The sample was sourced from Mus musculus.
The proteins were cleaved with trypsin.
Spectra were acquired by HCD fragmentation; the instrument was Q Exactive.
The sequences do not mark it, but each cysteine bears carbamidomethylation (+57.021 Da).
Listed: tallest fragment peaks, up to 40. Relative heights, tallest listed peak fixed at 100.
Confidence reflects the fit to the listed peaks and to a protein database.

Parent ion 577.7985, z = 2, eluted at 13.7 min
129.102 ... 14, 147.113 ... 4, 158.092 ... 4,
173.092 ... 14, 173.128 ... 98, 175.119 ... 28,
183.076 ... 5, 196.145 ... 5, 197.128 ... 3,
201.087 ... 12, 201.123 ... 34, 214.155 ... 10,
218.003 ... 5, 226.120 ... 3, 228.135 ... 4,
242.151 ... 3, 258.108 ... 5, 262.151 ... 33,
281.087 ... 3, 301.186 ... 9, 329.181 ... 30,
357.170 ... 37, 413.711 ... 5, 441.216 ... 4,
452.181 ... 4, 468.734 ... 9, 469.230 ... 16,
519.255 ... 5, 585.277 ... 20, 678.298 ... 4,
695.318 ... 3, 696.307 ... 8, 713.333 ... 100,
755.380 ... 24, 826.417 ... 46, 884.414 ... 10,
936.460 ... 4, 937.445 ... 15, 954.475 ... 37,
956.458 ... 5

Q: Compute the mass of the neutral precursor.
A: The m/z less the proton mass (1.00728), all multiplied by 2, is 1153.582 Da.

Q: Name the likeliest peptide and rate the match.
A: TVQIHGQESR
Match confidence: confident, 99%

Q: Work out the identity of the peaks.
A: y1 at 175.119, y2 at 262.151, y4 at 519.255, y6 at 713.333, y6++ at 357.170, y7 at 826.417, y7++ at 413.711, y8 at 954.475, b2 at 201.123, b3 at 329.181, y1-NH3 at 158.092, y6-H2O at 695.318, y6-NH3 at 696.307, y8-H2O at 936.460, y8-NH3 at 937.445, y8-H2O++ at 468.734, y8-NH3++ at 469.230, a2 at 173.128, a3 at 301.186, internal QI-CO at 214.155, internal VQ at 228.135, internal QI at 242.151, internal QE at 258.108